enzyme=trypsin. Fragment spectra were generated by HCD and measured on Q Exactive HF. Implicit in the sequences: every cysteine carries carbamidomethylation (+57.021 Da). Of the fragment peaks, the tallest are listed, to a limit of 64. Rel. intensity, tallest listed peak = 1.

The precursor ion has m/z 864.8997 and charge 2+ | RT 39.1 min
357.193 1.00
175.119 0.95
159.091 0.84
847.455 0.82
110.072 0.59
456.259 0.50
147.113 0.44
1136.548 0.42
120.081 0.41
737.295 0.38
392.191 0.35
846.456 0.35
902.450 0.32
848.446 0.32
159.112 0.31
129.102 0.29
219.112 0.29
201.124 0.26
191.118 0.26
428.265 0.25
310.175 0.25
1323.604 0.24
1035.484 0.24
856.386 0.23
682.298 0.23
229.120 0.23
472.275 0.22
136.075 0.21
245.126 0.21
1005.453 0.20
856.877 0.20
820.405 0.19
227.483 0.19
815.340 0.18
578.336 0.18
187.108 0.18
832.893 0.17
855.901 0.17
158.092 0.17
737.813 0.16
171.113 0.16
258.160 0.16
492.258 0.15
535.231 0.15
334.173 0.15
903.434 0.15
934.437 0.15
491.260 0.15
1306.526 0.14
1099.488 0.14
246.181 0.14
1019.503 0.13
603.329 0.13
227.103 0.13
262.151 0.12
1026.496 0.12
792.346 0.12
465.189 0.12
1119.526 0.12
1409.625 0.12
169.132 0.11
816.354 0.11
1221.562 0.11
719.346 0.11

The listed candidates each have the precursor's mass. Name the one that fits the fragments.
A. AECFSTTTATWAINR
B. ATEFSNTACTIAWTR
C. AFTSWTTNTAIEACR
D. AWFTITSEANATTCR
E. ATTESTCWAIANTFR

Result: C, AFTSWTTNTAIEACR. Matching b and y ions: 1 for A, 1 for B, 10 for C, 1 for D and 1 for E.

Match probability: 0.99
Fragment ions: 120.081 (immonium F), 158.092 (y1-17), 159.091 (immonium W), 175.119 (y1), 191.118 (a2), 219.112 (b2), 535.231 (y4), 719.346 (y6), 820.405 (y7), 855.901 (precursor-18^2), 856.386 (precursor-17^2), 934.437 (y8), 1035.484 (y9), 1119.526 (y10-17), 1136.548 (y10), 1323.604 (b12), 1409.625 (y12)